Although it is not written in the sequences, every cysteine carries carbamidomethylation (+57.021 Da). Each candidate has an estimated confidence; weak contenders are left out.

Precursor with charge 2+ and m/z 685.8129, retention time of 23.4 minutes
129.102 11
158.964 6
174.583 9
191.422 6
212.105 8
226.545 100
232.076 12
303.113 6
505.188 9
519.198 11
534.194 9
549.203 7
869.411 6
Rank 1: ACAAQTNACYLK
ID confidence: 0.90
PTMs: only the fixed ones
Molecular formula: C56H91N17O19S2
Calculated mass: 1369.6119 Da
Observed mass: 1369.611 Da
What each peak is:
129.102 11 y1-H2O
158.964 6 ?
174.583 9 ?
191.422 6 ?
212.105 8 ?
226.545 100 ?
232.076 12 b2
303.113 6 b3
505.188 9 ?
519.198 11 ?
534.194 9 ?
549.203 7 ?
869.411 6 y7

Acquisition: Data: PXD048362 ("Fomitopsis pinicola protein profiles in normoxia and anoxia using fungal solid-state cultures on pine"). The biological source of the sample is Fomitopsis pinicola. Proteolytic enzyme: trypsin. Spectra were acquired on Orbitrap Exploris 480.